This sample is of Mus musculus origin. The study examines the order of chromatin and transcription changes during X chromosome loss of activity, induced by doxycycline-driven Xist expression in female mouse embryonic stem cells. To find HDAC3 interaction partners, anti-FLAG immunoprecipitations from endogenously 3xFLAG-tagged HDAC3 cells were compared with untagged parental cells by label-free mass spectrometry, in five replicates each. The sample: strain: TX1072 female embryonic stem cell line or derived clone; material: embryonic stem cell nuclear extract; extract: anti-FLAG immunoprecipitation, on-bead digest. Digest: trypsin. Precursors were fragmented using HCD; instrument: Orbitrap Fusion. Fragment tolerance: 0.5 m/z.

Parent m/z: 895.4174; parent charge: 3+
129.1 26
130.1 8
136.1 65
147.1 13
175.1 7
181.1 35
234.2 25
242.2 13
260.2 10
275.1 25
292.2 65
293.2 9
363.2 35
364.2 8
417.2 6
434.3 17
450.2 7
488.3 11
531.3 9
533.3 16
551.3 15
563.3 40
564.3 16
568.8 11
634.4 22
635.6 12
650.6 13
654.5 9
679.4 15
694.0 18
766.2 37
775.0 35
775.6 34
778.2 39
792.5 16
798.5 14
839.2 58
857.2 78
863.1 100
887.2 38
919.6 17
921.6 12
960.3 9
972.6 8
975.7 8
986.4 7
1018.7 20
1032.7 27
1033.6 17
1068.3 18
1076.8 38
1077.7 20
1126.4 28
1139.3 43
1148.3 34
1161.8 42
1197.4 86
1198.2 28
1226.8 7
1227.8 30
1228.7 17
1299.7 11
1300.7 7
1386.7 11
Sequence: YQAAVSKQSS(ph)PASYTNELKTSESK - 55%; YQAAVS(ph)KQSSPASYTNELKTSESK - 20%; YQAAVSKQS(ph)SPASYTNELKTSESK - 15%
The doubt is over which residue is modified.
Taxon: Mus musculus | Neutral mass: 2683.230 Da
Explained peaks, assuming the first: 147.1 (y1), 234.2 (y2), 450.2 (y4), 551.3 (y5), 679.4 (y6), 792.5 (y7), 921.6 (y8), 1299.7 (y11), 1386.7 (y12), 694.0 (y12++), 778.2 (y14++), 1076.8 (y19++), 1126.4 (y20++), 1197.4 (y22++), 798.5 (y22+++), 292.2 (b2), 434.3 (b4), 533.3 (b5), 129.1 (y1-H2O), 1148.3 (y22-H3PO4++), 275.1 (b2-NH3), 417.2 (b4-NH3), 1018.7 (b19-H3PO4++), 363.2 (y3 or b3), 568.8 (y10++ or y15-H2O+++), 1161.8 (y21++ or b21++), 863.1 (precursor-H3PO4+++), 136.1 (Imm-Y), 1300.7 (y11 M+1)